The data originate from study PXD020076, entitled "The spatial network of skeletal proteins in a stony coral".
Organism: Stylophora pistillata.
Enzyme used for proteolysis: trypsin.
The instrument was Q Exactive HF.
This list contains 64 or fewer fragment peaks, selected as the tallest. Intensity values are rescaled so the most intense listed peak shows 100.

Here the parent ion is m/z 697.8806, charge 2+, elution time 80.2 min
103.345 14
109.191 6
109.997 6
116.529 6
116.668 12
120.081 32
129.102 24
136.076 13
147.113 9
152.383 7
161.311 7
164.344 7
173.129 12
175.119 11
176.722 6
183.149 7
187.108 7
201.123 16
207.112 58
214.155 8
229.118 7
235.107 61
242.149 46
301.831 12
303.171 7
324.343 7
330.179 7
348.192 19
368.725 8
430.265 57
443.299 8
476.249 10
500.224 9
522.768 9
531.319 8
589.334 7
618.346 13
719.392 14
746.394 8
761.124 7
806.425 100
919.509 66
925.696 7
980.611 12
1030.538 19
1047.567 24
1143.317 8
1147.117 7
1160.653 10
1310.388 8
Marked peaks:
  147.113 y1 +K
  430.265 y4 +PSV
  531.319 y5 +T
  618.346 y6 +S
  719.392 y7 +T
  806.425 y8 +S
  919.509 y9 +L
  1047.567 y10 +Q
  1160.653 y11 +L
  235.107 b2 +SF
  348.192 b3 +L
  476.249 b4 +Q
  589.334 b5 +L
  129.102 y1-H2O
  1030.538 y10-NH3
  330.179 b3-H2O
  207.112 a2
  173.129 internal LS-CO
  187.108 internal SV
  201.123 internal LS
  214.155 internal LQ-CO
  242.149 internal LQ
  120.081 immonium F
Assignment: SFLQLSTSTPSVK
Match probability: 99%
Chemical formula: C62H103N15O21 | Mass error: +1.0 ppm | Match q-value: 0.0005 | Residues the ladder does not order: S1-F2, P10-V12